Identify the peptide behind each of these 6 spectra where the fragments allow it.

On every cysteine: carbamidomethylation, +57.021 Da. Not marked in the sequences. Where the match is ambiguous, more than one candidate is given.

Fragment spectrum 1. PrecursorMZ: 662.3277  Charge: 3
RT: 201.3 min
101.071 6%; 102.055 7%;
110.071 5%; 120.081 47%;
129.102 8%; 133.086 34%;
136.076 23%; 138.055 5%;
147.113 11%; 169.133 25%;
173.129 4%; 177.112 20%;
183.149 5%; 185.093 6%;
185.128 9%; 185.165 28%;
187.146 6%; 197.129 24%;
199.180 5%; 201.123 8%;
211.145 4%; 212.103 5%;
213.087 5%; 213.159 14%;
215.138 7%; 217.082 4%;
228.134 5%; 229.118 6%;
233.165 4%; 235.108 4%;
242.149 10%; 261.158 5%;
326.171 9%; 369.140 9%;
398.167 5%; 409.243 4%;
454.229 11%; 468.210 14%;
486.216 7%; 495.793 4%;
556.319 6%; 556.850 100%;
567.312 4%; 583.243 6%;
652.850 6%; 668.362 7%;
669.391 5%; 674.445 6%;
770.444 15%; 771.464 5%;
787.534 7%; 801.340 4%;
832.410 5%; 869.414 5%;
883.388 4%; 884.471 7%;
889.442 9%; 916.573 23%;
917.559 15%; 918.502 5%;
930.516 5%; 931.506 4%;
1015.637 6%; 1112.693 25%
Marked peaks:
- 120.081: imm F
- 129.102: y1-18
- 136.076: imm Y
- 147.113: y1
- 185.093: a2
- 213.087: b2
- 369.140: b4-18
- 398.167: internal-PNAD
- 409.243: y3
- 468.210: b5-18
- 486.216: b5
- 556.319: y4
- 583.243: internal-PNADNA
- 669.391: y5
- 770.444: y6
- 883.388: b9
Top hit: DPSSVPNADNAFTLFYVK
How sure: very likely, 90%
Modified residues: none; Chemical formula: C91H133N21O29; Precursor mass error: +1.7 ppm; Protein: Conserved oligomeric Golgi complex subunit 3 (COG3, Q96JB2); Position in protein: 282-299

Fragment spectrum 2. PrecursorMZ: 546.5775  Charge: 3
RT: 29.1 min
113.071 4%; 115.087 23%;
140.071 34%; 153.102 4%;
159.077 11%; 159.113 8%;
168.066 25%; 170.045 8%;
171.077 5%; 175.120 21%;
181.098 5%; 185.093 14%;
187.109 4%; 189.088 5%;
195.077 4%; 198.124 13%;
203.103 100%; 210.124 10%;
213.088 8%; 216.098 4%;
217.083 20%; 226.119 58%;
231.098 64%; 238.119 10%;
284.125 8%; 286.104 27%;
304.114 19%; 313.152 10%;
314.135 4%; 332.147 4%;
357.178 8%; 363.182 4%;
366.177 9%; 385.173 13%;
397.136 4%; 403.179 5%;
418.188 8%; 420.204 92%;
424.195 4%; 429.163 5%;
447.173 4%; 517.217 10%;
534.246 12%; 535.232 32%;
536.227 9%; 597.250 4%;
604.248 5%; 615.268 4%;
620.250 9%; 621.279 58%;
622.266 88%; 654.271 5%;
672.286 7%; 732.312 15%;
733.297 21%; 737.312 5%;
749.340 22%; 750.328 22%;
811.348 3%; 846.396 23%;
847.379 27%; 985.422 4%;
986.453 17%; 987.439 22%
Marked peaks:
- 159.077: internal-GT
- 159.113: internal-SV-28
- 175.120: y1
- 187.109: internal-SV
- 189.088: internal-TD-28
- 198.124: internal-PQ-28
- 203.103: a2
- 213.088: b2-18
- 216.098: internal-QS
- 217.083: internal-TD
- 226.119: internal-PQ
- 231.098: b2
- 286.104: internal-TDS-18
- 304.114: internal-TDS
- 313.152: internal-PQS
- 314.135: b3-18
- 332.147: b3
- 363.182: y3
- 403.179: y4-17
- 420.204: y4
- 424.195: y8^2
- 429.163: b4-18
- 447.173: b4
- 535.232: y5
- 604.248: y6-18
- 615.268: b6-18
- 622.266: y6
- 672.286: b7-18
- 732.312: y7-18
- 733.297: y7-17
- 750.328: y7
- 847.379: y8
- 987.439: y10-18
Top hit: TETDSVGTPQSN(+0.98)GGMR
How sure: very likely, 95%
Modified residues: deamidation on N12; Chemical formula: C63H104N20O29S; Precursor mass error: +6.6 ppm; Protein: Rac GTPase-activating protein 1 (RACGAP1, Q9H0H5); Position in protein: 270-285

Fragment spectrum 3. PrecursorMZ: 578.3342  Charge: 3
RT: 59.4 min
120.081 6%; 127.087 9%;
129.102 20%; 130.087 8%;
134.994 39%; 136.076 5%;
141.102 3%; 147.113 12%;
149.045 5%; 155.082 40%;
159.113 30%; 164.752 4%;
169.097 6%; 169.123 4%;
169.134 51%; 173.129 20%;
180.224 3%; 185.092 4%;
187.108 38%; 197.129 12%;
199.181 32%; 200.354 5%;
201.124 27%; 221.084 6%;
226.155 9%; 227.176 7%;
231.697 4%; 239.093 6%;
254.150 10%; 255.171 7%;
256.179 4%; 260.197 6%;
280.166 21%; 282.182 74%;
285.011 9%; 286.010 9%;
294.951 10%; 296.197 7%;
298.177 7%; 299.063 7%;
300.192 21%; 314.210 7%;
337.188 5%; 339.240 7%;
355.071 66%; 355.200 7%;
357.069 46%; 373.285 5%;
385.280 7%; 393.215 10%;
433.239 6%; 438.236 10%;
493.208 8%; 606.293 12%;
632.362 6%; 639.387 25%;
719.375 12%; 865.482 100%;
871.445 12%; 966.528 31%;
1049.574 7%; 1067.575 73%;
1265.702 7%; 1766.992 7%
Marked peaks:
- 127.087: internal-GP-28
- 129.102: y1-18
- 130.087: y1-17
- 147.113: y1
- 155.082: internal-GP
- 159.113: a2
- 169.097: b2-18
- 169.134: internal-PV-28
- 173.129: internal-SL-28
- 187.108: b2
- 197.129: internal-PV
- 199.181: internal-LL-28
- 201.124: internal-SL
- 227.176: internal-LL
- 254.150: internal-GPV
- 260.197: y2
- 280.166: internal-PVT-18
- 282.182: b3-18
- 296.197: internal-SLL-18
- 298.177: internal-PVT
- 300.192: b3
- 314.210: internal-SLL
- 355.200: internal-GPVT
- 373.285: y3
- 433.239: y7^2
- 493.208: internal-PEHQ(+0.98)
- 606.293: internal-PEHQ(+0.98)L
- 639.387: y5
- 719.375: internal-PEHQ(+0.98)LL
- 865.482: y7
- 966.528: y8
- 1049.574: y9-18
- 1067.575: y9
Top hit: VSLLGPVTTPEHQ(+0.98)LLK
How sure: near certain, 99%
Modified residues: deamidation on Q13; Chemical formula: C79H133N19O24; Precursor mass error: +2.1 ppm; Protein: Rac GTPase-activating protein 1 (RACGAP1, Q9H0H5); Position in protein: 572-587

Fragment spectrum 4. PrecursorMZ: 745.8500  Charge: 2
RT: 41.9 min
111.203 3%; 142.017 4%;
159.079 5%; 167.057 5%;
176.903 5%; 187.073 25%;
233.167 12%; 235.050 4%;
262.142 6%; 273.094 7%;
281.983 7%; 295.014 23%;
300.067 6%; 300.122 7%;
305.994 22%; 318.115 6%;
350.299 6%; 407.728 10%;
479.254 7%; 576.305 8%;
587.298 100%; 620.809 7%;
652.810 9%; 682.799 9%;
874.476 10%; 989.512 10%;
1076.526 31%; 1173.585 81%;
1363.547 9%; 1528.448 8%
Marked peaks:
- 159.079: a2
- 187.073: b2
- 262.142: y2
- 300.122: internal-PSD
- 318.115: b3
- 576.305: y5
- 587.298: y11^2
- 652.810: y12^2
- 874.476: y8
- 989.512: y9
- 1076.526: y10
- 1173.585: y11
Top hit: DAMPSDANLNSIN(+0.98)K
How sure: likely, 80%
Also possible: DAMPSDANLN(+0.98)SINK (long shot, 5%)
Protein: Protein phosphatase 3 catalytic subunit alpha (PPP3CA, Q08209); Position in protein: 488-501

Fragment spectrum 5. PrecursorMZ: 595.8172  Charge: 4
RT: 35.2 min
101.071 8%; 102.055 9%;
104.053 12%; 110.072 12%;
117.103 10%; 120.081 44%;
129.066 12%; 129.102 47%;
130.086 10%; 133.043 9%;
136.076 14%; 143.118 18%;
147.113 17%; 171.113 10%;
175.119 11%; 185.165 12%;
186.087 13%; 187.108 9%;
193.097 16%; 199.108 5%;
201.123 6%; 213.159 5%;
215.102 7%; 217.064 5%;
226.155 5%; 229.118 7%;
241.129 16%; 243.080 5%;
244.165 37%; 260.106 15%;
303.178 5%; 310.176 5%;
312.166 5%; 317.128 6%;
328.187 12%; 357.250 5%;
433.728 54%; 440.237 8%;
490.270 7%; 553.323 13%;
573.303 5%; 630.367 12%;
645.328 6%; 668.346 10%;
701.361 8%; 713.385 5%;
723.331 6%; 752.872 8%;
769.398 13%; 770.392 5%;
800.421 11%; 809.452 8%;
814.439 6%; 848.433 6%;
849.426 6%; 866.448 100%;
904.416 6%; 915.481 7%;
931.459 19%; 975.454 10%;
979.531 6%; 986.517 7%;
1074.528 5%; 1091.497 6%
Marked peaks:
- 101.071: a2
- 102.055: imm E
- 104.053: imm M
- 110.072: imm H
- 129.066: b2
- 143.118: internal-AV-28
- 171.113: internal-AV
- 175.119: y1
- 185.165: internal-VL-28
- 186.087: b3
- 187.108: internal-DV-28
- 199.108: internal-PT
- 201.123: internal-LD-28
- 213.159: internal-VL
- 215.102: internal-DV
- 229.118: internal-LD
- 260.106: internal-GMA
- 303.178: y2
- 317.128: b4
- 328.187: internal-VLD
- 433.728: y7^2
- 440.237: y3
- 490.270: y8^2
- 553.323: y4
- 668.346: y5
- 701.361: b15^2
- 769.398: y6
- 770.392: y22^3
- 848.433: y7-18
- 849.426: y7-17
- 866.448: y7
- 904.416: b10
- 975.454: b11
- 979.531: y8
- 1074.528: b12
Top hit: AGGMATTGKEAVLDVIPTDIHQR
How sure: near certain, 99%
Modified residues: none; Chemical formula: C101H170N30O34S; Precursor mass error: +7.6 ppm; Protein: Fructose-1,6-bisphosphatase 1 (FBP1, P09467); Position in protein: 292-314

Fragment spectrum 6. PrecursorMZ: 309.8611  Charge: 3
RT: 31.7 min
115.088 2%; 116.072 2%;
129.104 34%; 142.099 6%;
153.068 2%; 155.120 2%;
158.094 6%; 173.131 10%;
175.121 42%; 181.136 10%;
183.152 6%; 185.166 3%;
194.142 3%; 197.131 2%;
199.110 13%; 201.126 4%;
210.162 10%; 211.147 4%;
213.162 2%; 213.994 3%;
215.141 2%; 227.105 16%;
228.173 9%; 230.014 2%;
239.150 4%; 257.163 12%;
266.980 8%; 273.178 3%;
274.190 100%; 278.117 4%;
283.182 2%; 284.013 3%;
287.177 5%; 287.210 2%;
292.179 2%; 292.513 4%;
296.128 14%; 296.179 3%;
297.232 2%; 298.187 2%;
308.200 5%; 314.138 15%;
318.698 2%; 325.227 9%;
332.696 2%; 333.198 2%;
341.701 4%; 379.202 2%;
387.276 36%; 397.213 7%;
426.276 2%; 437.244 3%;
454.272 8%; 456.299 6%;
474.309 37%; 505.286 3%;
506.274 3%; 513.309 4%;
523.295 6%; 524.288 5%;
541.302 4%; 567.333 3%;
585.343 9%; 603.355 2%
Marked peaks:
- 158.094: y1-17
- 173.131: internal-SL-28
- 175.121: y1
- 185.166: internal-LV-28
- 194.142: y3^2
- 197.131: internal-VP
- 199.110: internal-PE-28
- 201.126: internal-SL
- 210.162: b2-18
- 211.147: b2-17
- 213.162: internal-LV
- 227.105: internal-PE
- 228.173: b2
- 257.163: y2-17
- 274.190: y2
- 296.128: internal-PES-18
- 297.232: a3
- 308.200: b3-17
- 314.138: internal-PES
- 325.227: b3
- 341.701: y6-18^2
- 387.276: y3
- 426.276: a4
- 437.244: b4-17
- 454.272: b4
- 456.299: y4-18
- 474.309: y4
- 513.309: a5
- 523.295: b5-18
- 541.302: b5
- 585.343: y5-18
- 603.355: y5
Top hit: KVPESLVR
How sure: near certain, 99%
Modified residues: none; Chemical formula: C41H74N12O12; Precursor mass error: +7.1 ppm; Protein: Leucine rich adaptor protein 1-like (LURAP1L, Q8IV03); Position in protein: 19-26

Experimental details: Sample from Homo sapiens. Protein digestion was performed with trypsin. The fragmentation method was HCD.